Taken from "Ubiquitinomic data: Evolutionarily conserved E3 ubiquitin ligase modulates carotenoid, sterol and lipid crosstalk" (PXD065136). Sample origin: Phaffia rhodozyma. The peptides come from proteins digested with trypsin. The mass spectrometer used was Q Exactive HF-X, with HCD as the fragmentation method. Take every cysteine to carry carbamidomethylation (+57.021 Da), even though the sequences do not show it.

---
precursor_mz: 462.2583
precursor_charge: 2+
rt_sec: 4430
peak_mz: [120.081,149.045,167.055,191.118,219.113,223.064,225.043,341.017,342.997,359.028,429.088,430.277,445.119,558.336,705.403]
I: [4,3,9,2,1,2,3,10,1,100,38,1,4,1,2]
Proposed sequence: FAFQLAAR
Match probability: 90%
PTMs: none
Theoretical neutral mass: 922.5025 Da
Precursor error: -0.5 ppm
Source protein: Uncharacterized protein CLU1/cluA/TIF31 involved in mitochondrial morphology/distribution, also found associated with eIF-3 (A0A0F7SHE6)
Organism: Phaffia rhodozyma
Neutral mass: 922.502 Da
Order taken from the database: F1-A2, L5-R8
Explained peaks: 430.277 y4, 558.336 y5 +Q, 705.403 y6 +F, 219.113 b2 +FA, 191.118 a2, 120.081 immonium F